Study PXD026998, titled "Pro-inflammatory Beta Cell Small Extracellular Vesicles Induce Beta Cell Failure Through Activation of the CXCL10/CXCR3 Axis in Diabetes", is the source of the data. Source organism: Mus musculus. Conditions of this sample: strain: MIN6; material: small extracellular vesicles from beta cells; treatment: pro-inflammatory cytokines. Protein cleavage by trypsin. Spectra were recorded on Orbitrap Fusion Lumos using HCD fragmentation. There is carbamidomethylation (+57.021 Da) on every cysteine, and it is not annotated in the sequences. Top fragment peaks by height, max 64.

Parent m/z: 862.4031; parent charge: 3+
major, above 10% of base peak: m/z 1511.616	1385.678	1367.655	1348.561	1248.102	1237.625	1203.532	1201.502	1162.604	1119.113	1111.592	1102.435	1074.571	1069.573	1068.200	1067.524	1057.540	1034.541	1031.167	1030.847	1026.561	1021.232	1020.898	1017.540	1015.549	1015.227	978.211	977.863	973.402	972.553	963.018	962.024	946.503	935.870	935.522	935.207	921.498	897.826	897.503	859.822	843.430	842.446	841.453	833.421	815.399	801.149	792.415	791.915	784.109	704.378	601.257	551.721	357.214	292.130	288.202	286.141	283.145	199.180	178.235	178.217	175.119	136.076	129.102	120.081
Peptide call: DYHIEEGEEVFYQLEGDMLLR, 0.90; alternatively DYHIEEGEEVFYQLEGDMILR, 0.10
These differ only by I and L, which have the same mass.
Mods: none | Precursor error: +3.2 ppm | Share of listed intensity explained: 49% | Bonds covered: 10 of 20
Matched peaks, assuming the first: 120.08 is F immonium; 136.08 is Y immonium; 175.12 is y1; 288.20 is y2; 292.13 is YQ internal; 551.72 is b9(2+); 601.26 is b10(2+); 704.38 is y6; 815.40 is y7-H2O; 833.42 is y7; 946.50 is y8; 973.40 is b8; 1057.54 is y9-NH3; 1074.57 is y9; 1102.44 is b9; 1201.50 is b10; 1237.63 is y10; 1348.56 is b11; 1367.66 is y11-NH3; 1511.62 is b12